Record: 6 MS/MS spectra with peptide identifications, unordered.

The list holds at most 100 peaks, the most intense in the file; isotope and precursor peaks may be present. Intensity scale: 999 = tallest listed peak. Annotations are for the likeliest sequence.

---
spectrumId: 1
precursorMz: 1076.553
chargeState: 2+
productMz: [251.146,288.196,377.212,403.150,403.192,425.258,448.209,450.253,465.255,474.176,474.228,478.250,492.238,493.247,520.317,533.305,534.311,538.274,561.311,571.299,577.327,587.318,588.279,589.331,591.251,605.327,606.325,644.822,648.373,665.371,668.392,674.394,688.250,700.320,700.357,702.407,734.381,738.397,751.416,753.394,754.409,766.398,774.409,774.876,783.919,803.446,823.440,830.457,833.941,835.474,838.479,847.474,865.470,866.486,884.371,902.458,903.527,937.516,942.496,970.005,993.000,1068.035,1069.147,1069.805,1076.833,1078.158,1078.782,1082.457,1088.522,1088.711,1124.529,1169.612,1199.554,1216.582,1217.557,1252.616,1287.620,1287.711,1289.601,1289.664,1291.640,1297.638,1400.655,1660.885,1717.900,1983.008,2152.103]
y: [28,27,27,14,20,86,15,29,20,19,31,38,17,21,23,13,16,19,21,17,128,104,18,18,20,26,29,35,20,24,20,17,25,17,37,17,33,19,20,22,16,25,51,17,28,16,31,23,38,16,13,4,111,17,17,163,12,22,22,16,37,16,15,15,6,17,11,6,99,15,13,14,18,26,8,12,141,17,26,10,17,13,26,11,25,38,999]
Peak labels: 288.196 is y2, 425.258 is y3, 474.228 is b5-H2O, 492.238 is b5, 571.299 is y4-NH3, 587.318 is b6-H2O, 605.327 is b6, 734.381 is b7-H2O, 774.409 is y5, 847.474 is b8-H2O, 865.470 is b8, 902.458 is y6, 1068.035 is prec-NH3++, 1088.522 is y8, 1199.554 is y9-NH3, 1216.582 is y9, 1287.620 is y10, 1660.885 is y13, 1717.900 is y14, 2152.103 is prec
Proposed peptide: GLTYGIFIAQGEQWYHLR
Reliability: near certain
Alternatives: none close
Observed mass: 2151.091 Da

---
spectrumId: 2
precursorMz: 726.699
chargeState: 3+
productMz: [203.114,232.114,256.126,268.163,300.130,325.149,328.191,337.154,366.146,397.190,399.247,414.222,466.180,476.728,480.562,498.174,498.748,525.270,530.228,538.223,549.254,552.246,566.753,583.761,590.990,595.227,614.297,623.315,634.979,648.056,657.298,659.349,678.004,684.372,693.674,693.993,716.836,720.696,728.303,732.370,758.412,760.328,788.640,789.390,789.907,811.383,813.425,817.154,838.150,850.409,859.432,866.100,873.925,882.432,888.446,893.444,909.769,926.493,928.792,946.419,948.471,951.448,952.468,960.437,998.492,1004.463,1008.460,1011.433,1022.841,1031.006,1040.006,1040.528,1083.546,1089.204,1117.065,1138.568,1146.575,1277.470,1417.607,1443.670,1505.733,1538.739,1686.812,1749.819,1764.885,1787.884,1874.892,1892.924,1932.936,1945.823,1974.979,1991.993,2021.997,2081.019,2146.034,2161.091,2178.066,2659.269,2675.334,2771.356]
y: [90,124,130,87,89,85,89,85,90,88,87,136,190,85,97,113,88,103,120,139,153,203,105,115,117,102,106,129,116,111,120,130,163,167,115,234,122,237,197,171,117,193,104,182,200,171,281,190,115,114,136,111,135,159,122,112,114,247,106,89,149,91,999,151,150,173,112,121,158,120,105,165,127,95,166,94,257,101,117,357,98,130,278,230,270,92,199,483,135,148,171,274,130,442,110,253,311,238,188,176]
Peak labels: 268.163 is b3-H2O, 684.372 is y6, 693.674 is y18+++, 720.696 is prec-H2O+++, 789.390 is y14++, 813.425 is y7, 873.925 is y15-NH3++, 882.432 is y15++, 926.493 is y8, 1031.006 is y18-H2O++, 1040.006 is y18++, 1874.892 is y16-H2O, 1892.924 is y16, 1974.979 is y17-NH3, 1991.993 is y17
Proposed peptide: VSVEWDKDHGVLESHLAEK
Reliability: very likely
Alternatives: none close
Observed mass: 2177.075 Da

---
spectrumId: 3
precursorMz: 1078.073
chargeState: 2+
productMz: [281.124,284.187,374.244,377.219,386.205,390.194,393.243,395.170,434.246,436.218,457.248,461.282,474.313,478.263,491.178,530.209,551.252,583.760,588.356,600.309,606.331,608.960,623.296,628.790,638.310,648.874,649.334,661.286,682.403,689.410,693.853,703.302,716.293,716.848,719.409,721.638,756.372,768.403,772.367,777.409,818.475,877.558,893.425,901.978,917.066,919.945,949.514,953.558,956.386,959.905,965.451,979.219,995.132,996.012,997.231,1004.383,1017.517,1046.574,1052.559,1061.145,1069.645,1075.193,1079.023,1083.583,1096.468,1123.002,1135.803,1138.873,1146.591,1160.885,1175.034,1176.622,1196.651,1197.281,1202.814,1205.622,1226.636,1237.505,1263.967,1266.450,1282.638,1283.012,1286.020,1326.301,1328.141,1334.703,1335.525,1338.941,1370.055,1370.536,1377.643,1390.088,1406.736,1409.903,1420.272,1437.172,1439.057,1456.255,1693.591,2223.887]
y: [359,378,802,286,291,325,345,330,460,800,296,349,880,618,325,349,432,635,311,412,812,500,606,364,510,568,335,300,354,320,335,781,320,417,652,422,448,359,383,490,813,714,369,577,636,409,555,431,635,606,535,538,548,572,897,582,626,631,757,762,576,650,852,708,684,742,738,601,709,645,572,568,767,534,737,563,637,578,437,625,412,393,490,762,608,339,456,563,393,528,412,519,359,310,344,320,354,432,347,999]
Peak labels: 374.244 is b3, 377.219 is y3, 478.263 is y4, 606.331 is y5, 719.409 is y6, 768.403 is y13-H2O++, 777.409 is y13++, 818.475 is y7, 996.012 is y17-NH3++, 1046.574 is y9
Proposed peptide: FILVENTYEEVVLQTVMK
Reliability: very likely
Alternatives: none close
Observed mass: 2154.131 Da

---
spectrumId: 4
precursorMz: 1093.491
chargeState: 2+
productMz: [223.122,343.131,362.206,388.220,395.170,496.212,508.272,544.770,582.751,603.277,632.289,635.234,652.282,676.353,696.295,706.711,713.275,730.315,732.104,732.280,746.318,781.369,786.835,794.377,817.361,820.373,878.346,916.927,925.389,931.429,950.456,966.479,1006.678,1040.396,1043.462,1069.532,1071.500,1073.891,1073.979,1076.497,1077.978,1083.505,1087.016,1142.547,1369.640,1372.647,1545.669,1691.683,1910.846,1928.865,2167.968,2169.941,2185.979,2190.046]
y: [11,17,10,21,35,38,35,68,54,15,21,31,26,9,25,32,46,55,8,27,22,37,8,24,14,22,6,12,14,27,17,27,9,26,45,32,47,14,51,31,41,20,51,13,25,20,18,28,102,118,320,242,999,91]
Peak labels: 395.170 is b3, 496.212 is b4, 676.353 is y6, 713.275 is b6-NH3, 730.315 is b6, 817.361 is b7, 931.429 is y9-H2O, 1369.640 is y12, 1910.846 is b17, 1928.865 is y17, 2185.979 is prec
Proposed peptide: QEHTFSSLFC[Carbamidomethyl]ASDAEISEK
Reliability: very likely
Alternatives: none close
Observed mass: 2184.967 Da

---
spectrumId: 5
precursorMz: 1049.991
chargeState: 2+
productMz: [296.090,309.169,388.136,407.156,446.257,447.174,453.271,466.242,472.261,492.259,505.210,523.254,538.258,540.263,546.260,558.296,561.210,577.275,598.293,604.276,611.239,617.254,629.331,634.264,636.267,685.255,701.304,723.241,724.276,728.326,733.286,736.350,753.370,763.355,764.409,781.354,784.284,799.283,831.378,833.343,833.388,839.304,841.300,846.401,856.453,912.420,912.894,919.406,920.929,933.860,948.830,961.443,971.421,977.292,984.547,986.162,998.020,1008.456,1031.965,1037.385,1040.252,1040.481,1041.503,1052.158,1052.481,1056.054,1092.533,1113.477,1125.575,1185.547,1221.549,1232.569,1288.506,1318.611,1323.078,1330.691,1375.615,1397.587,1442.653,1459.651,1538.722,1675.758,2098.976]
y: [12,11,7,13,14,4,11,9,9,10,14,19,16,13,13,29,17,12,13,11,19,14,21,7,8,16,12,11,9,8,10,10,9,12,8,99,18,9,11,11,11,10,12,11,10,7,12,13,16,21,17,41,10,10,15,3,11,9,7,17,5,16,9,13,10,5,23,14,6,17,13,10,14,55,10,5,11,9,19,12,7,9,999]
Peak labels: 538.258 is b5, 558.296 is y5, 577.275 is b6-H2O, 629.331 is y6, 634.264 is b11-NH3++, 763.355 is b7-H2O, 781.354 is b7, 912.420 is y8-NH3, 1221.549 is y10, 1318.611 is y11
Proposed peptide: HGETLGWPEYNWAPNTAR
Reliability: very likely
Alternatives: none close
Observed mass: 2097.967 Da

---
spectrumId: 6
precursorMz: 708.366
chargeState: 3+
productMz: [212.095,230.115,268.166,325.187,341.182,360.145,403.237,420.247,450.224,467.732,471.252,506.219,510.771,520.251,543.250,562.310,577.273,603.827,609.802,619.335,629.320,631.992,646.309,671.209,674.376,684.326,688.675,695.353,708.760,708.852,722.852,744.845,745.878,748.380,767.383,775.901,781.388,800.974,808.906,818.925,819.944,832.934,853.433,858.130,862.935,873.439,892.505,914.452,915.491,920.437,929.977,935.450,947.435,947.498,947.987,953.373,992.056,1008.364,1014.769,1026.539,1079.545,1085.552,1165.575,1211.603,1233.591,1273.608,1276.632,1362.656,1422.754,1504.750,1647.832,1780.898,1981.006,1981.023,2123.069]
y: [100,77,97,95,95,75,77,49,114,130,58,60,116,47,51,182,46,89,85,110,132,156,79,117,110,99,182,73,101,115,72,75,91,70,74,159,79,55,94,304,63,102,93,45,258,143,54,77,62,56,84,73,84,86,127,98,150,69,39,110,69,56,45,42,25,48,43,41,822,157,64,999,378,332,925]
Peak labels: 230.115 is b3, 325.187 is b4-H2O, 420.247 is y4, 520.251 is internal PHVGE, 562.310 is y6, 619.335 is y12++, 674.376 is internal PSRPHV, 684.326 is b8-H2O, 748.380 is y8, 781.388 is b16++, 818.925 is y16++, 853.433 is y17-H2O++, 947.498 is y19++, 1026.539 is y21++, 1276.632 is b13, 1780.898 is y18, 1981.006 is y20
Proposed peptide: AASLGSSQPSRPHVGEAATATK
Reliability: very likely
Alternatives: none close
Observed mass: 2122.076 Da

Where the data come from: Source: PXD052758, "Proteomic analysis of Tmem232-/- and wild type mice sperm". Sample species: Mus musculus. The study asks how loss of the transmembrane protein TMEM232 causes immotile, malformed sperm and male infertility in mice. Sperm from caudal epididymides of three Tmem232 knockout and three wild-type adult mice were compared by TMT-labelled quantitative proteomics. Digestion protease: trypsin. The data come from timsTOF Pro. These are deconvoluted peaks, so an ion of higher charge, the precursor included, can appear at its 1+ m/z.